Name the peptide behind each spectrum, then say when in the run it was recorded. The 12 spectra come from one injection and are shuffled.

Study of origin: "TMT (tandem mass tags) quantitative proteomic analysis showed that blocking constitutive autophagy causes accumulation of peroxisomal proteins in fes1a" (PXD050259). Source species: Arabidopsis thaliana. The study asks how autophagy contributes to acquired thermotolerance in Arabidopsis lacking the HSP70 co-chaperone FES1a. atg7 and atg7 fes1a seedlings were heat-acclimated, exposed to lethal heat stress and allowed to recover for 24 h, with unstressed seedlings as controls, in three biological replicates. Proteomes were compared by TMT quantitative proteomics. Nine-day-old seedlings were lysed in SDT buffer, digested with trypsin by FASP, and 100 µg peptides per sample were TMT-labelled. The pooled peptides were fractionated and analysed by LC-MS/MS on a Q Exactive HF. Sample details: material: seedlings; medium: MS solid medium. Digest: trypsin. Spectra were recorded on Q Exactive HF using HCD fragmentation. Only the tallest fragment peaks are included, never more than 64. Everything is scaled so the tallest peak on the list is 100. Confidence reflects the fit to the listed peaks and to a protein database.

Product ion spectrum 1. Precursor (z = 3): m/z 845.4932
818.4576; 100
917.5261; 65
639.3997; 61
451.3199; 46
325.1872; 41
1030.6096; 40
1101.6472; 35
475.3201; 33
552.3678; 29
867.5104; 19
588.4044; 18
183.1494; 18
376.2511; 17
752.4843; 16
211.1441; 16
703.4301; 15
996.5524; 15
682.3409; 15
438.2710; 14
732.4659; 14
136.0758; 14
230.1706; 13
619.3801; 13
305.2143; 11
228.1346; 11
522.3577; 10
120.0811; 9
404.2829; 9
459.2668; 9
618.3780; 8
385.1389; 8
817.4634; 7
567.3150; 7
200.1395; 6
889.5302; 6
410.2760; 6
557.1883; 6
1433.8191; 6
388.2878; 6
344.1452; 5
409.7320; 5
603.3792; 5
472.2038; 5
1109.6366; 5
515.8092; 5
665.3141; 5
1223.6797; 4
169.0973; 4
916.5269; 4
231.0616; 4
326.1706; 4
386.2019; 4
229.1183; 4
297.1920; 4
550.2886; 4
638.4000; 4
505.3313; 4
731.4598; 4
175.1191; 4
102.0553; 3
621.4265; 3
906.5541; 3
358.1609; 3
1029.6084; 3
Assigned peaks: 451.3199 = y1 | 552.3678 = y2 | 639.3997 = y3 | 752.4843 = y4 | 867.5104 = y5 | 996.5524 = y6 | 1109.6366 = y7 | 1223.6797 = y8 | 1433.8191 = y10 | 916.5269 = y14++ | 376.2511 = b1 | 475.3201 = b2 | 588.4044 = b3 | 703.4301 = b4 | 818.4576 = b5 | 917.5261 = b6 | 1030.6096 = b7 | 1101.6472 = b8 | 889.5302 = a6 | 169.0973 = int. AP | 183.1494 = int. PL-CO | 200.1395 = int. LN-CO | 211.1441 = int. PL | 228.1346 = int. LN | 229.1183 = int. ID | 231.0616 = int. DD | 325.1872 = int. PLN | 344.1452 = int. IDD | 358.1609 = int. LED | 438.2710 = int. PLNL | 472.2038 = int. NLED | 567.3150 = int. PLNLE | 682.3409 = int. PLNLED | 102.0553 = imm E | 305.2143 = whole tag
Putative peptide: [TMTpro]-AVIDDVLAPLNLEDISTK[TMTpro]
P(correct): 0.99
Retention time: 80.2 min

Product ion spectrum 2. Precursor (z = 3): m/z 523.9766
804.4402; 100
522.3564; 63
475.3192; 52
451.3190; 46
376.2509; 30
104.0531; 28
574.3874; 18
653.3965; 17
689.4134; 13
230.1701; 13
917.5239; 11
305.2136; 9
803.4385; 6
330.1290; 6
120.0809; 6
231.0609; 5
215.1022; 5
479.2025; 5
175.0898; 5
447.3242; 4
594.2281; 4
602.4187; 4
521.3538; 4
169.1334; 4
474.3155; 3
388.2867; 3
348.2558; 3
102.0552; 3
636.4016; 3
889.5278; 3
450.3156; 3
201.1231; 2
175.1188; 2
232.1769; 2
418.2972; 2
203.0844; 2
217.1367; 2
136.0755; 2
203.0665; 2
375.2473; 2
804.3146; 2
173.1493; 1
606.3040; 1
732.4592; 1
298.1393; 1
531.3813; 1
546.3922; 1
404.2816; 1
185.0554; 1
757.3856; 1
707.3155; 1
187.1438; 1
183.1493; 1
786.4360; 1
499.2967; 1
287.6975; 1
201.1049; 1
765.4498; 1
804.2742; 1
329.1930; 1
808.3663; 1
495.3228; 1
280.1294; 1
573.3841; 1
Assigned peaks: 451.3190 = y1 | 522.3564 = y2 | 653.3965 = y3 | 376.2509 = b1 | 475.3192 = b2 | 574.3874 = b3 | 689.4134 = b4 | 804.4402 = b5 | 917.5239 = b6 | 786.4360 = b5-H2O | 348.2558 = a1 | 447.3242 = a2 | 546.3922 = a3 | 889.5278 = a6 | 175.0898 = int. MA-CO | 203.0665 = int. DD-CO | 203.0844 = int. MA | 215.1022 = int. VD | 231.0609 = int. DD | 330.1290 = int. VDD | 104.0531 = imm M | 305.2136 = whole tag
Putative peptide: [TMTpro]-AVVDDLMAK[TMTpro]
P(correct): 0.99
Probable co-eluting peptide: [TMTpro]-AFLETLDGSC[Carbamidomethyl]R (3+, m/z 524.94): 175.1188 = y1 | 479.2025 = y4 | 594.2281 = y5 | 636.4016 = b3 | 707.3155 = y6 | 765.4498 = b4
Retention time: 73.0 min

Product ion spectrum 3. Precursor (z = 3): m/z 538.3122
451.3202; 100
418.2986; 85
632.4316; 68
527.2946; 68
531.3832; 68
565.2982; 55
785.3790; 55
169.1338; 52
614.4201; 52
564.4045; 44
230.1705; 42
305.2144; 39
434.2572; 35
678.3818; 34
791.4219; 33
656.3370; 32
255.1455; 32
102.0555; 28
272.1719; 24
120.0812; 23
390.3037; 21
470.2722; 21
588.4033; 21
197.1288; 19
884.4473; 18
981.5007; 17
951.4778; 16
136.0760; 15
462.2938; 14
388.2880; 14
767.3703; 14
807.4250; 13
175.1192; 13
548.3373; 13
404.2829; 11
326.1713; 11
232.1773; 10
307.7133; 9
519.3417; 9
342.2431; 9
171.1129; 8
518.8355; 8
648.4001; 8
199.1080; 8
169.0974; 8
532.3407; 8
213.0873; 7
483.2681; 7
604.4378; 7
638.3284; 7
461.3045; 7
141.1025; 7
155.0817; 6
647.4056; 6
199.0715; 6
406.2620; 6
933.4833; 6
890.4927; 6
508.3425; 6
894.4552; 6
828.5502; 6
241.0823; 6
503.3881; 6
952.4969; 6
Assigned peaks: 175.1192 = y1 | 272.1719 = y2 | 470.2722 = y4 | 527.2946 = y5 | 656.3370 = y6 | 785.3790 = y7 | 884.4473 = y8 | 981.5007 = y9 | 418.2986 = b1 | 531.3832 = b2 | 632.4316 = b3 | 828.5502 = b5 | 255.1455 = y2-NH3 | 638.3284 = y6-H2O | 767.3703 = y7-H2O | 614.4201 = b3-H2O | 390.3037 = a1 | 503.3881 = a2 | 604.4378 = a3 | 155.0817 = int. GP | 169.1338 = int. PV-CO | 171.1129 = int. TP-CO | 197.1288 = int. PV | 199.1080 = int. TP | 326.1713 = int. PVE | 102.0555 = imm E | 305.2144 = whole tag
Putative peptide: [TMTpro]-LLTPVEEGPTPR
P(correct): 0.99
Probable co-eluting peptide: [TMTpro]-EMIESGVIK[TMTpro] (3+, m/z 538.65): 451.3202 = y1 | 564.4045 = y2 | 565.2982 = b2 | 678.3818 = b3 | 807.4250 = b4 | 894.4552 = b5 | 951.4778 = b6
Retention time: 58.4 min

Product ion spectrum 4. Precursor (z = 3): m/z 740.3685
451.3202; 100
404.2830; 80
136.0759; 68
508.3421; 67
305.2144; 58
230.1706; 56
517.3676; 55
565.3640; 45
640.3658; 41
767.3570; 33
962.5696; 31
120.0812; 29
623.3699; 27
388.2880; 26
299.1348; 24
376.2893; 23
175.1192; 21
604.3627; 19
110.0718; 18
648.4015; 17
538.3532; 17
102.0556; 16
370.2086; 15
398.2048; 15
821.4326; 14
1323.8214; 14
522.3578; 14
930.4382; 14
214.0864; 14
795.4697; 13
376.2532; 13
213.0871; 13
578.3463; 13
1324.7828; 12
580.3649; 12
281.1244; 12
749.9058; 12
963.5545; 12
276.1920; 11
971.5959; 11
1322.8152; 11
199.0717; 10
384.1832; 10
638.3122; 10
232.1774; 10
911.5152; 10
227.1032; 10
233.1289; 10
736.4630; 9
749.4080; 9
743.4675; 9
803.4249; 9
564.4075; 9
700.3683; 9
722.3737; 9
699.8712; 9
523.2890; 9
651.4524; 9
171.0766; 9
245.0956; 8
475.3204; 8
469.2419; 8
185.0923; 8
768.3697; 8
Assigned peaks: 451.3202 = y1 | 508.3421 = y2 | 565.3640 = y3 | 376.2532 = b1 | 523.2890 = b2 | 638.3122 = b3 | 767.3570 = b4 | 648.4015 = y4-CH4SO | 795.4697 = y5-CH4SO | 102.0556 = imm E | 120.0812 = imm F | 136.0759 = imm Y | 305.2144 = whole tag
Putative peptide: [TMTpro]-AM[Oxidation]DEYTSEIFM[Oxidation]GGK[TMTpro]
P(correct): 0.99
Retention time: 65.5 min

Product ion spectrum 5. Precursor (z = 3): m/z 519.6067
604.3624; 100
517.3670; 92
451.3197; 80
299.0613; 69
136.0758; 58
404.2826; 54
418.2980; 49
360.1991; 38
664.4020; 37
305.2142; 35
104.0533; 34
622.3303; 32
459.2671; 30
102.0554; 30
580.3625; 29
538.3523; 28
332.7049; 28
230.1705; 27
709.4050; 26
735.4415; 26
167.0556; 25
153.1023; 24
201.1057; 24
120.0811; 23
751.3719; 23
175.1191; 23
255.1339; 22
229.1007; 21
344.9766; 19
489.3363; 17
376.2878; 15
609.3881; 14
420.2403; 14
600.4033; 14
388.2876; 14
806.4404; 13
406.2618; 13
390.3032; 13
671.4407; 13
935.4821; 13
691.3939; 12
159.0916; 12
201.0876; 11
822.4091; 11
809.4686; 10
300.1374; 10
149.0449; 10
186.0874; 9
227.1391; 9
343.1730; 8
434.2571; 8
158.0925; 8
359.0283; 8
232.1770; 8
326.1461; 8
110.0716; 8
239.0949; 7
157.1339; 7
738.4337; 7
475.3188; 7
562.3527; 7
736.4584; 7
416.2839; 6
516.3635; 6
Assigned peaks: 175.1191 = y1 | 360.1991 = y3 | 459.2671 = y4 | 622.3303 = y5 | 751.3719 = y6 | 822.4091 = y7 | 418.2980 = b1 | 489.3363 = b2 | 604.3624 = b3 | 806.4404 = b5 | 935.4821 = b6 | 158.0925 = y1-NH3 | 343.1730 = y3-NH3 | 390.3032 = a1 | 102.0554 = imm E | 104.0533 = imm M | 136.0758 = imm Y | 305.2142 = whole tag
Putative peptide: [TMTpro]-LADMAEYVGQR
P(correct): 0.99
Retention time: 70.0 min

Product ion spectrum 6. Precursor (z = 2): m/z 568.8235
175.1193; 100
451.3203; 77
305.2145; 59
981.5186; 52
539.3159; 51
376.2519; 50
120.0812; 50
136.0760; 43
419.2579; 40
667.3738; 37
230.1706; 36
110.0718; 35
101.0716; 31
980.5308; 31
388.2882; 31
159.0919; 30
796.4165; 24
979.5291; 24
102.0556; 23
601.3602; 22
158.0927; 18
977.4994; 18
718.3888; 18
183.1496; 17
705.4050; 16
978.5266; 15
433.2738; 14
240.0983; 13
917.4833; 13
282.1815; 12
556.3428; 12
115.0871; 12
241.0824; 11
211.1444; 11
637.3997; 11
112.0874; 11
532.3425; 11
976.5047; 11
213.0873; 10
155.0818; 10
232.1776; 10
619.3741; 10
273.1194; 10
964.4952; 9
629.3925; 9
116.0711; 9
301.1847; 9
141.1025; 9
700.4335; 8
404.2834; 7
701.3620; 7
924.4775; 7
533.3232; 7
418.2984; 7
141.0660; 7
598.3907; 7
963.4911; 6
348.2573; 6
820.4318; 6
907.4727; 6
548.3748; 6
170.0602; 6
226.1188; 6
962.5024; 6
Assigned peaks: 175.1193 = y1 | 718.3888 = y6 | 419.2579 = b1 | 629.3925 = b3 | 700.4335 = b4 | 158.0927 = y1-NH3 | 273.1194 = y2-NH3 | 701.3620 = y6-NH3 | 282.1815 = int. PIA | 112.0874 = imm R-NH3 | 120.0812 = imm F | 305.2145 = whole tag
Putative peptide: [TMTpro]-NPIAFDR
P(correct): 0.95
Retention time: 46.9 min

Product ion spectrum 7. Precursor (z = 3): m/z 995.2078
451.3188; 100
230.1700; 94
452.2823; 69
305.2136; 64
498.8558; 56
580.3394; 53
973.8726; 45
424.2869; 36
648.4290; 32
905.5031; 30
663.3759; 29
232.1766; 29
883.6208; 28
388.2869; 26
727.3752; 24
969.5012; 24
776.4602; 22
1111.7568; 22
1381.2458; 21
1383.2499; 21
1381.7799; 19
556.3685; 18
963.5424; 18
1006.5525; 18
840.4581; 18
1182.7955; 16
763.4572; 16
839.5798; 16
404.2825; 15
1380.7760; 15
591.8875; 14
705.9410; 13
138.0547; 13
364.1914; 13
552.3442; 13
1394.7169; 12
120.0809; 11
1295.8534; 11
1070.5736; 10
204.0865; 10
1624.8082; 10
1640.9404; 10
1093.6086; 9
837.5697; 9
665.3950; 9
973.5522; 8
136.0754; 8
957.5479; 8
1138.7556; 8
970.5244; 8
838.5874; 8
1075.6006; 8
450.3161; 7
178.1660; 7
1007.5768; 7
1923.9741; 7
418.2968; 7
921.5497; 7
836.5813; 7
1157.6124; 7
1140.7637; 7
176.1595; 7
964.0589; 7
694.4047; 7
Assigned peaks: 451.3188 = y1 | 883.6208 = y2 | 498.8558 = y3++ | 556.3685 = y4++ | 591.8875 = y5++ | 1295.8534 = y6 | 648.4290 = y6++ | 705.9410 = y7++ | 763.4572 = y8++ | 1640.9404 = y9 | 452.2823 = b1 | 580.3394 = b2 | 727.3752 = b3 | 840.4581 = b4 | 969.5012 = b5 | 905.5031 = y11-NH3++ | 663.3759 = b3-CH4SO | 776.4602 = b4-CH4SO | 1006.5525 = b6-CH4SO | 1394.7169 = b10-CH4SO | 424.2869 = a1 | 552.3442 = a2 | 973.8726 = prec-CH4SO+++ | 120.0809 = imm F | 305.2136 = whole tag
Putative peptide: [TMTpro]-FQM[Oxidation]LETSSVDDDLADLK[TMTpro]K[TMTpro]
P(correct): 0.99
Retention time: 74.9 min

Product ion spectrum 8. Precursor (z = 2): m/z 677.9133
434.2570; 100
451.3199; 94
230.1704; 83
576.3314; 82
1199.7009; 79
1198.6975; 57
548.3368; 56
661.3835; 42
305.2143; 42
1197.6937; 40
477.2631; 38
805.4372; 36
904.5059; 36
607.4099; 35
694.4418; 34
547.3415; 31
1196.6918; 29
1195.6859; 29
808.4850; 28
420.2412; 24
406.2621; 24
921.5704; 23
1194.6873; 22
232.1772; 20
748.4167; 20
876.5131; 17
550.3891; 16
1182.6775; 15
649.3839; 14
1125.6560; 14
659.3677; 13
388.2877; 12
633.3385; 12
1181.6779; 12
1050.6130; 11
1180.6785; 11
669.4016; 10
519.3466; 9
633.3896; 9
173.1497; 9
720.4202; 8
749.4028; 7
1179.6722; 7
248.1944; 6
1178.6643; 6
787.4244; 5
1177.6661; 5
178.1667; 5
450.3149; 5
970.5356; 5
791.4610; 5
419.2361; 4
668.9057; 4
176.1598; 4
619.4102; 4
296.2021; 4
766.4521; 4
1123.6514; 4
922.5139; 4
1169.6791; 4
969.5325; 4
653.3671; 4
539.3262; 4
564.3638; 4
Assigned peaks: 451.3199 = y1 | 550.3891 = y2 | 607.4099 = y3 | 694.4418 = y4 | 808.4850 = y5 | 921.5704 = y6 | 434.2570 = b1 | 547.3415 = b2 | 661.3835 = b3 | 748.4167 = b4 | 805.4372 = b5 | 904.5059 = b6 | 791.4610 = y5-NH3 | 787.4244 = b5-H2O | 406.2621 = a1 | 519.3466 = a2 | 633.3896 = a3 | 720.4202 = a4 | 876.5131 = a6 | 668.9057 = prec-H2O++ | 669.4016 = prec-NH3++ | 305.2143 = whole tag
Putative peptide: [TMTpro]-ELNSGVK[TMTpro]
P(correct): 0.99
Retention time: 36.4 min

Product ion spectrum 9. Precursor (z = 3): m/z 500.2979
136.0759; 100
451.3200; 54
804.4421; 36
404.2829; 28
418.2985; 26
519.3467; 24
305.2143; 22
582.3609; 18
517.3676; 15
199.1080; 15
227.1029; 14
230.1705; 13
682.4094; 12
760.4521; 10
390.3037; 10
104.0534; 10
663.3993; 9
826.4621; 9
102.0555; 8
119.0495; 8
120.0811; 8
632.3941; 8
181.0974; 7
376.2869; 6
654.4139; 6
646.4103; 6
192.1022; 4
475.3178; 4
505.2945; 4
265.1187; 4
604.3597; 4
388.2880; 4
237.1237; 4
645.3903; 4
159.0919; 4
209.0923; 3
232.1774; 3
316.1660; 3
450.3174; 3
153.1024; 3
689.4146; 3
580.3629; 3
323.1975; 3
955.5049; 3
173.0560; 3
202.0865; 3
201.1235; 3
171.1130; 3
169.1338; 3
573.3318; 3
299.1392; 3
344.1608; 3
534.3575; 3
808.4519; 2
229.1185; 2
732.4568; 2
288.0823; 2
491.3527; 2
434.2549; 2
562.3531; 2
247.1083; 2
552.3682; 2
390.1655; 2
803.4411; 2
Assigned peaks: 451.3200 = y1 | 582.3609 = y2 | 434.2549 = y5++ | 404.2829 = b1 | 517.3676 = b2 | 632.3941 = b3 | 689.4146 = b4 | 804.4421 = b5 | 376.2869 = a1 | 288.0823 = int. DGD | 104.0534 = imm M | 305.2143 = whole tag
Putative peptide: [TMTpro]-VIDGDLMK[TMTpro]
P(correct): 0.99
Retention time: 63.9 min

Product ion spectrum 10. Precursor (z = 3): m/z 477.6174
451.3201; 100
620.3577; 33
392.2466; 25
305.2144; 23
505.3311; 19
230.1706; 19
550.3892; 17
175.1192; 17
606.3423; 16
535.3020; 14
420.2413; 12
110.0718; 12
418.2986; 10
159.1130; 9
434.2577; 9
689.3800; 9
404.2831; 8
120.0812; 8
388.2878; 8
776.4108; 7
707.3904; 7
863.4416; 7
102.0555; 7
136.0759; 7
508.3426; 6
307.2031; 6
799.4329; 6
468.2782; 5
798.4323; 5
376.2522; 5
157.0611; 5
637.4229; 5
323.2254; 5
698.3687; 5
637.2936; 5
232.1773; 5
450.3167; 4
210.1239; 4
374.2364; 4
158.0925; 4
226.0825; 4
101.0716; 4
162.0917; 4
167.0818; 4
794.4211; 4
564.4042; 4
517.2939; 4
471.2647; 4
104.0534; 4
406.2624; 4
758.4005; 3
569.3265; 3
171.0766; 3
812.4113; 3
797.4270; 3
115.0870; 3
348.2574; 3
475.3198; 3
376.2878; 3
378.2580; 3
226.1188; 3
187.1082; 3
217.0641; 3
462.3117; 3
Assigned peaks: 451.3201 = y1 | 550.3892 = y2 | 637.4229 = y3 | 392.2466 = b1 | 505.3311 = b2 | 620.3577 = b3 | 707.3904 = b4 | 794.4211 = b5 | 689.3800 = b4-H2O | 776.4108 = b5-H2O | 863.4416 = b6-H2O | 159.1130 = int. SV-CO | 187.1082 = int. SV | 305.2144 = whole tag
Putative peptide: [TMTpro]-SIDSSSVK[TMTpro]
P(correct): 0.99
Retention time: 36.0 min

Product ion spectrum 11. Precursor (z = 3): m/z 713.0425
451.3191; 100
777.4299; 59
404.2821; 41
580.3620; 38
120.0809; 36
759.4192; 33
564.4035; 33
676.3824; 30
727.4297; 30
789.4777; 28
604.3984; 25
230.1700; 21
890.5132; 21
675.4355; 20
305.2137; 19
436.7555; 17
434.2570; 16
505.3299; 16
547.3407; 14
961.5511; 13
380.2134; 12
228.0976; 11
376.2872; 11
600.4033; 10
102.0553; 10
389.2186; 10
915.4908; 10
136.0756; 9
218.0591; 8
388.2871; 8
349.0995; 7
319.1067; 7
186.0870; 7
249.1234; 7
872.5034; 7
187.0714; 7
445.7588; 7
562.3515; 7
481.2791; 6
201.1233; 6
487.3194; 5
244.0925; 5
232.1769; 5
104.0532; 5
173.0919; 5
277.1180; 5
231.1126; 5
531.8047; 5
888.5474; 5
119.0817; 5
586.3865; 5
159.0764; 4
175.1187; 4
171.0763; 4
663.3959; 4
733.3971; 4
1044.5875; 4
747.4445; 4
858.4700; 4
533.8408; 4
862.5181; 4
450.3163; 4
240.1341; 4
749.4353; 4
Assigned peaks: 451.3191 = y1 | 580.3620 = y2 | 727.4297 = y3 | 858.4700 = y4 | 915.4908 = y5 | 434.2570 = b1 | 547.3407 = b2 | 676.3824 = b3 | 777.4299 = b4 | 890.5132 = b5 | 961.5511 = b6 | 562.3515 = y2-H2O | 759.4192 = b4-H2O | 872.5034 = b5-H2O | 1044.5875 = b7-H2O | 749.4353 = a4 | 862.5181 = a5 | 173.0919 = int. AT | 218.0591 = int. C[Carbamidomethyl]G | 249.1234 = int. FE-CO | 277.1180 = int. FE | 319.1067 = int. TC[Carbamidomethyl]G | 349.0995 = int. C[Carbamidomethyl]GM | 102.0553 = imm E | 104.0532 = imm M | 120.0809 = imm F | 305.2137 = whole tag
Putative peptide: [TMTpro]-ELETLATC[Carbamidomethyl]GMFEK[TMTpro]
P(correct): 0.99
Probable co-eluting peptide: [TMTpro]-VTVANVESGGEFTVSSADDILK[TMTpro] (4+, m/z 712.39): 505.3299 = b2 | 564.4035 = y2 | 604.3984 = b3 | 675.4355 = b4 | 789.4777 = b5 | 888.5474 = b6
Retention time: 76.3 min

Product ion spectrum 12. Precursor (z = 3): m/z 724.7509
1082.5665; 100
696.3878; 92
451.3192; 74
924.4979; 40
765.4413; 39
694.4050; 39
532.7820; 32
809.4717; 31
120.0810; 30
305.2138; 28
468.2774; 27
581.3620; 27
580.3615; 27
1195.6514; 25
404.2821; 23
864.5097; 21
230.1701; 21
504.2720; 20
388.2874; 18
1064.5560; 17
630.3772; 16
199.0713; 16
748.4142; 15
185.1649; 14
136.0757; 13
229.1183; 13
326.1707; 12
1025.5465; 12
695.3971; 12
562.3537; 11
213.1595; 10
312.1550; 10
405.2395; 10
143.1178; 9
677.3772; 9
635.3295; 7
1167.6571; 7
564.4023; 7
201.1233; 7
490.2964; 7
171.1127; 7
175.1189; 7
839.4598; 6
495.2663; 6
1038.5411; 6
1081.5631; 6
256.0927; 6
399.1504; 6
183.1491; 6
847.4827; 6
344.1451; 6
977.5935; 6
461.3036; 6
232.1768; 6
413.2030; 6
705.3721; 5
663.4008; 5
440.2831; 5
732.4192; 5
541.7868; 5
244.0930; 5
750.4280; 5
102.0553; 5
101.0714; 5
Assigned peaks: 451.3192 = y1 | 580.3615 = y2 | 694.4050 = y3 | 765.4413 = y4 | 864.5097 = y5 | 977.5935 = y6 | 468.2774 = b1 | 581.3620 = b2 | 696.3878 = b3 | 809.4717 = b4 | 924.4979 = b5 | 1025.5465 = b6 | 1082.5665 = b7 | 1195.6514 = b8 | 562.3537 = y2-H2O | 677.3772 = y3-NH3 | 748.4142 = y4-NH3 | 847.4827 = y5-NH3 | 1064.5560 = b7-H2O | 440.2831 = a1 | 1167.6571 = a8 | 143.1178 = int. GI-CO | 171.1127 = int. GI | 185.1649 = int. IV-CO | 201.1233 = int. LD-CO | 213.1595 = int. IV | 229.1183 = int. LD | 244.0930 = int. NE | 344.1451 = int. DLD | 102.0553 = imm E | 136.0757 = imm Y | 305.2138 = whole tag
Putative peptide: [TMTpro]-YLDLDTGIIVANEK[TMTpro]
P(correct): 0.99
Retention time: 76.5 min